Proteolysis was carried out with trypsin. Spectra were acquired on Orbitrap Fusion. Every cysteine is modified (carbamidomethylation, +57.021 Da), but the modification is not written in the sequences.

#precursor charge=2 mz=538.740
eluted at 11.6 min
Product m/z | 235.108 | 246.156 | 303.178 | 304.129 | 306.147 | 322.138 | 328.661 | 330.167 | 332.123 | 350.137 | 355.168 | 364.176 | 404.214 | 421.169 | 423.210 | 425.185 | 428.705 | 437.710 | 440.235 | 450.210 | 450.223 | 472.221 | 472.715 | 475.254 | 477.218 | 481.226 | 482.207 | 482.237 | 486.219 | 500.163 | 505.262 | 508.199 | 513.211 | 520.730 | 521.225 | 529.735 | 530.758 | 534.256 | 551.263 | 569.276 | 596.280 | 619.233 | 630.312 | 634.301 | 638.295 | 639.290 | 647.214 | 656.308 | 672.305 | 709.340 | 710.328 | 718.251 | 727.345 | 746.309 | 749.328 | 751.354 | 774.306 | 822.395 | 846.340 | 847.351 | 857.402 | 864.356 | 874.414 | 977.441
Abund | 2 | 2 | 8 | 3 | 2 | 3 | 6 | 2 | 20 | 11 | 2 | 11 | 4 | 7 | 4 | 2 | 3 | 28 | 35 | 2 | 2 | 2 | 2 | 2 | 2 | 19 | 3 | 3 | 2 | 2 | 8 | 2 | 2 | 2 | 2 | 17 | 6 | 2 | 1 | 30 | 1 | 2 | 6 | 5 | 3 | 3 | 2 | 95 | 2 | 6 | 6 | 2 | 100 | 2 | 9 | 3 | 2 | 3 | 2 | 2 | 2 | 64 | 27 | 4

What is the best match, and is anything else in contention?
{"DSFASEHGAR": 0.99}

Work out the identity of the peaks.
727.35 [y7+] | 656.31 [y6+] | 440.24 [y4+] | 569.28 [y5+] | 437.71 [y8++] | 874.41 [y8+] | 332.12 [b3-H2O+] | 481.23 [y9++] | 529.74 [prec-H2O++] | 350.14 [b3+] | 364.18 [y7++] | 303.18 [y3+] | 421.17 [b4+] | 709.34 [y7-H2O+] | 328.66 [y6++] | 423.21 [y4-NH3+] | 638.30 [y6-H2O+] | 322.14 [a3+] | 428.71 [y8-H2O++] | 774.31 [b7+] | 472.22 [y9-H2O++] | 508.20 [b5+] | 355.17 [y7-H2O++] | 472.72 [y9-NH3++] | 746.31 [a7+] | 235.11 [SF internal] | 246.16 [y2+] | 619.23 [b6-H2O+] | 551.26 [y5-H2O+]

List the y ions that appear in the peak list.
y2, y3, y4, y5, y6, y7, y8 and y9.

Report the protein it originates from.
ATP synthase gamma chain (atpG, A0ABY0LAS5, Flavobacterium anhuiense), residues 231 to 240.

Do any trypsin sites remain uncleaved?
The peptide contains none.